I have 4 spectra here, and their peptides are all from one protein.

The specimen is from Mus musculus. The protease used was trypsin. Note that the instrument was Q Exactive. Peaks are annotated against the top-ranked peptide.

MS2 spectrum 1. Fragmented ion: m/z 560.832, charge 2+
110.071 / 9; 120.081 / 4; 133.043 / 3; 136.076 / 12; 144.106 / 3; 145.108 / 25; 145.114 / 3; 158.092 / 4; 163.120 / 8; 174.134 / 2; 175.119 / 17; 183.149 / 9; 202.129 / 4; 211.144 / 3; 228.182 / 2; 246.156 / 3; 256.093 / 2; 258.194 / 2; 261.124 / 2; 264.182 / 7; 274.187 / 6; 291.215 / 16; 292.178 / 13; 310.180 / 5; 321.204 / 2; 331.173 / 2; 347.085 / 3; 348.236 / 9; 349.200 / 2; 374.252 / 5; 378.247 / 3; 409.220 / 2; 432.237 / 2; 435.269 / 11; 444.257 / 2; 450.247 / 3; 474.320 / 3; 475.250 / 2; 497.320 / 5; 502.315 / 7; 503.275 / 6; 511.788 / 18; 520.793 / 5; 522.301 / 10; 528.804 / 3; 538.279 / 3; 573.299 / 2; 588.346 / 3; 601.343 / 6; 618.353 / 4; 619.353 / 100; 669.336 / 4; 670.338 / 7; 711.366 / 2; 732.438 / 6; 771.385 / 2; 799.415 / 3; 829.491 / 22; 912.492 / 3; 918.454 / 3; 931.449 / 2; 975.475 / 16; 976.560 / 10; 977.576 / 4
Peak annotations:
y1 +K(itraq4)	291.215
y2 +G	348.236
y3 +S	435.269
y4 +S	522.301
y5 +P	619.353
y5++	310.180
y6 +I	732.438
y7 +P	829.491
b1 +(itraq4)-F	292.178
b3 +PI	502.315
y1-NH3	274.187
y5-H2O	601.343
a1	264.182
a3	474.320
internal PI-CO	183.149
internal PI	211.144
Imm-F	120.081
cleaved tag	145.108
Likeliest peptide: (itraq4)-FPIPSSGK(itraq4)
Certainty: near certain

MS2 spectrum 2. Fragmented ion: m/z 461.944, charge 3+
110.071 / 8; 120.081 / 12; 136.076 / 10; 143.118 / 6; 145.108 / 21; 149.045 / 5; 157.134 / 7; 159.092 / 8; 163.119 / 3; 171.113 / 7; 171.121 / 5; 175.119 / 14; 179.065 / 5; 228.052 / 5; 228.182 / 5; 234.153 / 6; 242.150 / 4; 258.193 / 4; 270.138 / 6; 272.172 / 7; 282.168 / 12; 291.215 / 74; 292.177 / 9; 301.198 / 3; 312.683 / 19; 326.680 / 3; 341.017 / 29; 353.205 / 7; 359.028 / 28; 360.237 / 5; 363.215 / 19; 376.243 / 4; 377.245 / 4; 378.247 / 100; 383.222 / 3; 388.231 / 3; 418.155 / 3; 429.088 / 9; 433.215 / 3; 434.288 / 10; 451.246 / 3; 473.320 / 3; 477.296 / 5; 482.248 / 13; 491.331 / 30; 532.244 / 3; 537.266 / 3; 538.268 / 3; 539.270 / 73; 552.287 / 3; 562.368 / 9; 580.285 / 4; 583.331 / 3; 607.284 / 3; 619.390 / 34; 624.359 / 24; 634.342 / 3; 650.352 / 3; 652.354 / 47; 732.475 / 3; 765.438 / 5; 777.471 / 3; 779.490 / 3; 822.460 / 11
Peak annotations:
y1 +K(itraq4)	291.215
y2 +S	378.247
y3 +L	491.331
y4 +A	562.368
y5 +G	619.390
y6 +L	732.475
b1 +(itraq4)-H	282.168
b2 +A	353.205
b3 +E	482.248
b4 +G	539.270
b4++	270.138
b5 +I	652.354
b5++	326.680
b6 +L	765.438
b6++	383.222
b7 +G	822.460
y2-H2O	360.237
y3-H2O	473.320
b5-H2O	634.342
a5	624.359
internal GI-CO	143.118
internal GI	171.113
internal LGA	242.150
Imm-H	110.071
cleaved tag	145.108
Likeliest peptide: (itraq4)-HAEGILGALSK(itraq4)
Certainty: near certain

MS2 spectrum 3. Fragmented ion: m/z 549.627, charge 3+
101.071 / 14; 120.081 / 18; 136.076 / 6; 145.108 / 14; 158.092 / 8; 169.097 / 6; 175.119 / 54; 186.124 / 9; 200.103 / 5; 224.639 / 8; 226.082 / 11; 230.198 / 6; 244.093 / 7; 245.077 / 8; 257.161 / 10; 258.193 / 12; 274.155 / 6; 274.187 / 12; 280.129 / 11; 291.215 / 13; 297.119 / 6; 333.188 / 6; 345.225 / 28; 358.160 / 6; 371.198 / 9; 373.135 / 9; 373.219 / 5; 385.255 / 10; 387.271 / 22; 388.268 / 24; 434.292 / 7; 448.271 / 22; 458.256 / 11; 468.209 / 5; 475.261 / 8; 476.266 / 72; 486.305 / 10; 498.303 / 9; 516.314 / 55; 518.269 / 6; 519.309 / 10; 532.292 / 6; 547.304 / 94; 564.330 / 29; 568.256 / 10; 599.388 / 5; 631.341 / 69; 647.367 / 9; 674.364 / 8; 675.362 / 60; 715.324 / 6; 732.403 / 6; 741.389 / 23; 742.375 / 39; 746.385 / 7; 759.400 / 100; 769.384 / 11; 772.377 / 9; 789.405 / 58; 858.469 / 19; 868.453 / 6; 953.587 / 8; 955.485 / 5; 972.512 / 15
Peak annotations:
y1 +R	175.119
y2 +V	274.187
y3 +L	387.271
y4 +E	516.314
y5 +D	631.341
y6 +Q	759.400
y7 +V	858.469
y8 +N	972.512
b1 +(itraq4)-L	258.193
b2 +S	345.225
b3 +M	476.266
b4 +A	547.304
b5 +Q	675.362
b6 +N	789.405
y1-NH3	158.092
y2-NH3	257.161
y4-H2O	498.303
y6-H2O	741.389
y6-NH3	742.375
y6-H2O++	371.198
y8-NH3	955.485
b3-H2O	458.256
b6-NH3	772.377
a1	230.198
a3	448.271
a4	519.309
a5	647.367
internal AQ	200.103
internal QD	244.093
internal DE	245.077
internal DEL	358.160
internal QDE	373.135
Imm-Q	101.071
cleaved tag	145.108
Likeliest peptide: (itraq4)-LSMAQNVQDELVR
Certainty: near certain

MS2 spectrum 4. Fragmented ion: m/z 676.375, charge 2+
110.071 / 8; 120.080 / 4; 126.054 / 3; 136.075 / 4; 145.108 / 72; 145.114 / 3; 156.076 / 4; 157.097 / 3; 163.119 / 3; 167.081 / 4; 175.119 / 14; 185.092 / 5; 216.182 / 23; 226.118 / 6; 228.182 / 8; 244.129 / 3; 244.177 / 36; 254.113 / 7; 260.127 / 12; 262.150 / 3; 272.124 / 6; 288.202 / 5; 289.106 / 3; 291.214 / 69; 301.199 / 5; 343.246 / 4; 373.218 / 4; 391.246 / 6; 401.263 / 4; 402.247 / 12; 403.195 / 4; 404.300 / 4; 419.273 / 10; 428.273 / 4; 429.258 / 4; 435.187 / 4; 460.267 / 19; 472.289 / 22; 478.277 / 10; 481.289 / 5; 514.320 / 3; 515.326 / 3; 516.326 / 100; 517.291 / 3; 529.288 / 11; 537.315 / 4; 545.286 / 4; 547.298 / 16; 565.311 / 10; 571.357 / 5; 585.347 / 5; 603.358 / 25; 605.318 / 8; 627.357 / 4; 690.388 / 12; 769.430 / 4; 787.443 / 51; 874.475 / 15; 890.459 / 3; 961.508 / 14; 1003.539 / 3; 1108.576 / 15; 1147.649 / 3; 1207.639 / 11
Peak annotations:
y1 +K(itraq4)	291.214
y2 +Q	419.273
y3 +P	516.326
y4 +S	603.358
y5 +S	690.388
y6 +P	787.443
y7 +S	874.475
y8 +S	961.508
y9 +F	1108.576
b1 +(itraq4)-V	244.177
b2 +F	391.246
b3 +S	478.277
b4 +S	565.311
y2-H2O	401.263
y2-NH3	402.247
y4-H2O	585.347
y6-H2O	769.430
b3-H2O	460.267
b4-H2O	547.298
a1	216.182
a4	537.315
internal SP-CO	157.097
internal SP-H2O	167.081
internal SP	185.092
internal PQ	226.118
internal SSP-H2O	254.113
internal SSP	272.124
Imm-F	120.080
cleaved tag	145.108
Likeliest peptide: (itraq4)-VFSSPSSPQK(itraq4)
Certainty: near certain

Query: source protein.
Predicted gene, 61592 (Gm61592, A0ABA7IW14).

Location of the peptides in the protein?
LSMAQNVQDELVR (15-27), HAEGILGALSK (46-56), VFSSPSSPQK (291-300), FPIPSSGK (573-580).

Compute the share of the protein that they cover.
Sequence coverage is 6% (42 of 682 residues).